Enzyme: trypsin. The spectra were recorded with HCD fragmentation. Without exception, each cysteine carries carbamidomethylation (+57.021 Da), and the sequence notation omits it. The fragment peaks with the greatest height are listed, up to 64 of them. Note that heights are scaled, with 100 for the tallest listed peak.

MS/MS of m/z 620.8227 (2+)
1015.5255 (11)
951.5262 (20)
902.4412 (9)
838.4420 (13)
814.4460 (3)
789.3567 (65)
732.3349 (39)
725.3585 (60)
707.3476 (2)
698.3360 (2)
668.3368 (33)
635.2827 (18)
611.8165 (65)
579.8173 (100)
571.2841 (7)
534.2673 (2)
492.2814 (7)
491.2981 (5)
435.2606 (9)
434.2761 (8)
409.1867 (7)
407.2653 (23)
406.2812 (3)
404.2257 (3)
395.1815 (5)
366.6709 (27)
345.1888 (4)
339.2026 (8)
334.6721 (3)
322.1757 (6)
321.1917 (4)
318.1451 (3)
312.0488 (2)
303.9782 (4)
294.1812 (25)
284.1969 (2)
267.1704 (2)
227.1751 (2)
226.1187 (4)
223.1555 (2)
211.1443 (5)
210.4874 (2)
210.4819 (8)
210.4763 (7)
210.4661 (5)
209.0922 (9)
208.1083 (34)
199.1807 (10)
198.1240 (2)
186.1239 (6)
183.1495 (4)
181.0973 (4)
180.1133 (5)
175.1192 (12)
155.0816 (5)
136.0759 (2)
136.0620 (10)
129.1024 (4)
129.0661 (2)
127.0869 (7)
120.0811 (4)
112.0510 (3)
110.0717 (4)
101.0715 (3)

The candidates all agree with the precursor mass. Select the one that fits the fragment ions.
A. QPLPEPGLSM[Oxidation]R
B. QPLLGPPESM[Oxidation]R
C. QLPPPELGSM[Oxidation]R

B; QPLLGPPESM[Oxidation]R. The counts of b and y ions that match are 6 for A, 12 for B and 4 for C.

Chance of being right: 99%
Matched peaks:
175.1192,y1
409.1867,y3
635.2827,y5
318.1451,y5++
732.3349,y6
366.6709,y6++
789.3567,y7
395.1815,y7++
902.4412,y8
1015.5255,y9
226.1187,b2
339.2026,b3
345.1888,y3-CH4SO
571.2841,y5-CH4SO
668.3368,y6-CH4SO
334.6721,y6-CH4SO++
725.3585,y7-CH4SO
838.4420,y8-CH4SO
951.5262,y9-CH4SO
208.1083,b2-H2O
209.0922,b2-NH3
321.1917,b3-H2O
322.1757,b3-NH3
434.2761,b4-H2O
435.2606,b4-NH3
491.2981,b5-H2O
492.2814,b5-NH3
814.4460,b8-H2O
101.0715,a1
198.1240,a2
611.8165,precursor-H2O++
127.0869,internal GP-CO
155.0816,internal GP
183.1495,internal PL-CO
199.1807,internal LL-CO
211.1443,internal PL
227.1751,internal LL
284.1969,internal LLG